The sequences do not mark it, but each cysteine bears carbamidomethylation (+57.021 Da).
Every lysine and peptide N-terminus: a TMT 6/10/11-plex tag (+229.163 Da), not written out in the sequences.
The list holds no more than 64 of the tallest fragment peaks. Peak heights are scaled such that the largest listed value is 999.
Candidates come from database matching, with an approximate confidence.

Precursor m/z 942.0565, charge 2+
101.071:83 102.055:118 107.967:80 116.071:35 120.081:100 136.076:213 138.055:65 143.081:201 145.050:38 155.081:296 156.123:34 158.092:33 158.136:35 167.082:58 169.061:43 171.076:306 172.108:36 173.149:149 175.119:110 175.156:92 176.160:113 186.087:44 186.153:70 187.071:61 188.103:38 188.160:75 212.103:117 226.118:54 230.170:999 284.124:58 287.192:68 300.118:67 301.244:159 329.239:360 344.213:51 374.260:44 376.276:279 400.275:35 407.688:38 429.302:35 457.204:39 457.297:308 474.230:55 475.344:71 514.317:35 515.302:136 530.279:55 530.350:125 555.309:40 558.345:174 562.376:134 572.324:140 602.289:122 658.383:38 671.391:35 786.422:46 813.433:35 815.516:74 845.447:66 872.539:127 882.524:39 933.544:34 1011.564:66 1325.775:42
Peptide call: VQTPNLEGPGVSVK
Certainty: 0.99
Mods: only the fixed ones
Mass error: +2.9 ppm
Share of listed intensity explained: 48%
Protein's organism: Homo sapiens
Measured neutral mass: 1882.098 Da
Specificity: one end was not made by the enzyme
Residues whose order the peaks leave open: P4-L6, P9-V11
Fragment annotation:
y1: 376.276
y2: 475.344
y3: 562.376
y6: 815.516
y7: 872.539
b1: 329.239
b2: 457.297
b3: 558.345
b6: 882.524
b7: 1011.564
a1: 301.244
a2: 429.302
a3: 530.350
precursor-NH3(2+): 933.544
internal-GPG: 212.103
internal-EGP: 284.124
imm(Q): 101.071
imm(E): 102.055
tag ion: 230.170

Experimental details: Sample: Homo sapiens. Recorded for this sample: run type: fraction series; material: corneal stroma tissue (surgical lenticule); clinical group: myopia; tmt channels: low myopia (3 pools) and high myopia (3 pools); fraction: fraction 11. Digested with trypsin. The mass spectrometer used was Q Exactive, with HCD as the fragmentation method.